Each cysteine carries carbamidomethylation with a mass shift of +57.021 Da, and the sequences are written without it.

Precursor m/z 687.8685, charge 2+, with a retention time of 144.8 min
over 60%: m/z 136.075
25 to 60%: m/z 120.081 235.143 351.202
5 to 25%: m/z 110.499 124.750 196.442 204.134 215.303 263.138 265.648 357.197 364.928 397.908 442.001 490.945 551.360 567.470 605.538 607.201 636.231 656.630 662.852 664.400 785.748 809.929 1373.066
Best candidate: YVFDSVLSIFGK
Est. probability: 90%
Chemical formula: C67H99N13O18; Precursor mass error: -0.5 ppm; Intensity explained: 47%; Cleavages seen: 4 of 11; Order not shown by the fragments: Y1-V2, F3-V6, L7-I9, G11-K12
Marked peaks: 136.075 (imm(Y)), 235.143 (a2), 120.081 (imm(F)), 351.202 (y3), 664.400 (y6), 263.138 (b2), 204.134 (y2)

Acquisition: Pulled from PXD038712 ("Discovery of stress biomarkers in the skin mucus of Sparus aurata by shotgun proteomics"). The sample analysed here came from Sparus aurata. Sample details: material: skin mucus; treatment: hypoxia. The proteins had been digested by trypsin. Spectra from Q Exactive.